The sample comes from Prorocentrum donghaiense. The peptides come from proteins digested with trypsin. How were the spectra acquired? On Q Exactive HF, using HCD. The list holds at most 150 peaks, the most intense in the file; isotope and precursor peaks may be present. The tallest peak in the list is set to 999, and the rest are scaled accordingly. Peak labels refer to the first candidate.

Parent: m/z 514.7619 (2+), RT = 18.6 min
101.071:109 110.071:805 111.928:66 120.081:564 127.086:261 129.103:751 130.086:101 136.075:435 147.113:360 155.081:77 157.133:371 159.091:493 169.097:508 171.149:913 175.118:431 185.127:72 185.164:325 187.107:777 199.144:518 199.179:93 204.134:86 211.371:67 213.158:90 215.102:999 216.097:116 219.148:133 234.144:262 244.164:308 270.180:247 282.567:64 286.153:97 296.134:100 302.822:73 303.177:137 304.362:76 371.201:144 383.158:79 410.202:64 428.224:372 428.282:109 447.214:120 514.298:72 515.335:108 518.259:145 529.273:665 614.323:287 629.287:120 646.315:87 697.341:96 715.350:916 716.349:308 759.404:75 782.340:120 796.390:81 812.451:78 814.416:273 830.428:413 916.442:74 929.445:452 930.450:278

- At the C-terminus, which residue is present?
  The residue is lysine (K).

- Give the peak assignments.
  147.113,y1
234.144,y2
371.201,y3
428.224,y4
529.273,y5
715.350,y6
814.416,y7
929.445,y8
215.102,b2
129.103,y1-H2O
130.086,y1-NH3
697.341,y6-H2O
187.107,a2
286.153,int. VW
296.134,int. TGH
110.071,imm(H)
159.091,imm(W)
716.349,y6 iso1
930.450,y8 iso1

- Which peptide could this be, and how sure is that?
  1. VDVWTGHSK: 0.99

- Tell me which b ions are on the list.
  b2.